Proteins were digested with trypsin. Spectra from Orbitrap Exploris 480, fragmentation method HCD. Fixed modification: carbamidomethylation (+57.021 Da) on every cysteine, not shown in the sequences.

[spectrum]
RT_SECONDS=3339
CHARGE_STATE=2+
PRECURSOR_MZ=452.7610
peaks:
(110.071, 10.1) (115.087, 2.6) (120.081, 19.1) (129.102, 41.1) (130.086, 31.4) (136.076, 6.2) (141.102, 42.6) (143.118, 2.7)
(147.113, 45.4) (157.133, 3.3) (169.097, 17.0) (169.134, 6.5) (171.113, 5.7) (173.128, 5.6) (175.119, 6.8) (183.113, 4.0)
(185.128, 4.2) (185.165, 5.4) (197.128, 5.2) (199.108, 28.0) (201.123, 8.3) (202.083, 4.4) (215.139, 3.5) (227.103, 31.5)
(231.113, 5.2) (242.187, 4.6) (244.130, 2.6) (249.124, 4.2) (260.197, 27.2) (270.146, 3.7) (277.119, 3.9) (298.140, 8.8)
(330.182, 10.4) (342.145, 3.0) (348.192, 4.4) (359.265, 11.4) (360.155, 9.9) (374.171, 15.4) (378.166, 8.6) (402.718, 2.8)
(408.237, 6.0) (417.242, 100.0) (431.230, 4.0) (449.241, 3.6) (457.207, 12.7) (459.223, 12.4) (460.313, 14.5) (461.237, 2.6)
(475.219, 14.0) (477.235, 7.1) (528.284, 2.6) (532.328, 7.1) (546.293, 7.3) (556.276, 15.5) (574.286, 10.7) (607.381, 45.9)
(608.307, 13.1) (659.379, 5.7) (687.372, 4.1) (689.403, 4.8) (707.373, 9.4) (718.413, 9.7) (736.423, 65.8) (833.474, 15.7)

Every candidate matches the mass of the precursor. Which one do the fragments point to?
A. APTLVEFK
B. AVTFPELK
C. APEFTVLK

Select C (APEFTVLK).

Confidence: near certain
Ions assigned: 417.242 is y7^2+ | 736.423 is y6 | 607.381 is y5 | 147.113 is y1 | 141.102 is a2 | 129.102 is y1-H2O | 227.103 is int(PE) | 130.086 is y1-NH3 | 199.108 is int(PE-CO) | 260.197 is y2 | 120.081 is immonium F | 169.097 is b2 | 833.474 is y7 | 374.171 is int(PEF) | 460.313 is y4 | 475.219 is int(PEFT) | 359.265 is y3 | 574.286 is int(PEFTV) | 330.182 is int(FTV-H2O) | 360.155 is int(EFT-H2O) | 718.413 is y6-H2O | 298.140 is b3 | 378.166 is int(EFT) | 201.123 is int(TV) | 477.235 is int(EFTV) | 408.237 is y7-H2O^2+ | 173.128 is int(TV-CO) | 231.113 is int(FT-H2O) | 242.187 is y2-H2O | 348.192 is int(FTV) | 249.124 is int(FT) | 687.372 is int(PEFTVL) | 183.113 is int(TV-H2O) | 277.119 is int(EF) | 270.146 is a3